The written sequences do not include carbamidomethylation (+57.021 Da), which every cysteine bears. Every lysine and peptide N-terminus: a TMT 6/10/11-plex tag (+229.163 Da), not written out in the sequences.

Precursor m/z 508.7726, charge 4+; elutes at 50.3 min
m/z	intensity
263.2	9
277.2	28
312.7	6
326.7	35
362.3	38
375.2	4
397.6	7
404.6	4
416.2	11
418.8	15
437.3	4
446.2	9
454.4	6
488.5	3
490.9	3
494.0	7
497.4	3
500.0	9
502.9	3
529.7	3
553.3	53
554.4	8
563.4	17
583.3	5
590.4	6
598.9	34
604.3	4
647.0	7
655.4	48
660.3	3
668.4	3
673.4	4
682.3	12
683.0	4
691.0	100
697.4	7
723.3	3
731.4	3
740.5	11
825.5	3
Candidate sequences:
1. GEHVALANWQNHASLR (very high)
Mods: only the fixed ones
Elemental formula: C86[13C]4H139N28[15N]O25
Precursor mass error: +0.6 ppm
Share of listed intensity explained: 84%
Backbone bonds with an ion: 11 of 15
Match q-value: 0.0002
Residues whose order the peaks leave open: G1-E2, N8-W9, S14-R16
Labelled peaks: 375.2 [y3 +SLR] | 446.2 [y4 +A] | 583.3 [y5 +H] | 697.4 [y6 +N] | 825.5 [y7 +Q] | 563.4 [y9(2+) +NW] | 598.9 [y10(2+) +A] | 655.4 [y11(2+) +L] | 691.0 [y12(2+) +A] | 740.5 [y13(2+) +V] | 416.2 [b2 +GE] | 553.3 [b3 +H] | 277.2 [b3(2+)] | 326.7 [b4(2+) +V] | 723.3 [b5 +A] | 362.3 [b5(2+)] | 418.8 [b6(2+) +L] | 454.4 [b7(2+) +A] | 604.3 [b9(2+) +NW] | 668.4 [b10(2+) +Q] | 682.3 [y12-NH3(2+) or y12-H2O(2+)] | 554.4 [b3 M+1]

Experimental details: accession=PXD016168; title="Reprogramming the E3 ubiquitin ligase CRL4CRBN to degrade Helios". The sample was obtained from Homo sapiens. Experimental condition: run type: fraction series; strain: Jurkat; material: cells; health: T-cell acute lymphoblastic leukemia cell line; time: 4 hours; tmt channels: vehicle (DMSO) x3, ALV1 1 µM, ALV2 1 µM; fraction: 7. Digest: trypsin. For these measurements the instrument was Orbitrap Fusion Lumos and fragmentation was done by CID. Fragment m/z values are accurate only to about 0.5.